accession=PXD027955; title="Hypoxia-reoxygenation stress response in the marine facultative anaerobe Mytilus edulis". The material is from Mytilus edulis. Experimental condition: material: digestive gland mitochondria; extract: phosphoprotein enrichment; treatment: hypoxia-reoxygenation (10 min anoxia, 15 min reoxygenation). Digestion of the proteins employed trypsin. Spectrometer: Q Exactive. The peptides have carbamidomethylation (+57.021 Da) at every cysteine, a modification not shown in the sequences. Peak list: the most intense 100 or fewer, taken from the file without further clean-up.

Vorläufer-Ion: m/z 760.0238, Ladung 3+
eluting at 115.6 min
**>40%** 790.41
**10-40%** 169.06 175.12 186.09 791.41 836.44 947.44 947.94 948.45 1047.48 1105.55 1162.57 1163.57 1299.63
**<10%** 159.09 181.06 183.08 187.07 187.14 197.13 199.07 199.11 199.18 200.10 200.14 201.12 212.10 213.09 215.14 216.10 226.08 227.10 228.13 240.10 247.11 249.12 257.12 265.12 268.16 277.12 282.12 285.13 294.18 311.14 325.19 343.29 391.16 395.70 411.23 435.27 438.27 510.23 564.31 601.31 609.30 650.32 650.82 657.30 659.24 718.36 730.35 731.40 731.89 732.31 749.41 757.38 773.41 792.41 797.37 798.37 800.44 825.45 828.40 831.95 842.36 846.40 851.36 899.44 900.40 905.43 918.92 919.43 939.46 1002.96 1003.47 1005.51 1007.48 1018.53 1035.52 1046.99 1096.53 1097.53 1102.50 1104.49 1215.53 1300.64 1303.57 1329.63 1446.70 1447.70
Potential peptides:
  GQAQGFENFHGSIDPEELFR (99%)
Elemental formula: C101H144N28O33
Calculated mass: 2277.0451 Da
Source protein: DNAJA3 (MEDL_4675, A0A8S3PYN7)
Measured neutral mass: 2277.050 Da
Residues whose order the peaks leave open: G1-Q2, G5-N8, S12-I13, P15-E16, L18-F19
Explained peaks:
b(2)-17	169.06
y(1)	175.12
b(2)	186.09
PE-28 internal	199.11
QA internal	200.10
SI internal	201.12
DP internal	213.09
PE internal	227.10
b(3)-17	240.10
FE-28 internal	249.12
b(3)	257.12
FE internal	277.12
HGS internal	282.12
FEN internal	391.16
y(6)(2+)	395.70
y(3)	435.27
y(4)	564.31
y(11)(2+)	650.32
y(11)(2+) iso1	650.82
y(6)	790.41
y(6) iso1	791.41
y(6) iso2	792.41
y(7)	905.43
y(16)(2+)	947.44
y(16)(2+) iso1	947.94
y(17)-17(2+)	1002.96
y(18)(2+)	1046.99
y(19)-17(2+)	1102.50
y(9)	1105.55
y(10)	1162.57
y(11)	1299.63
y(11) iso1	1300.64
y(12)	1446.70
y(12) iso1	1447.70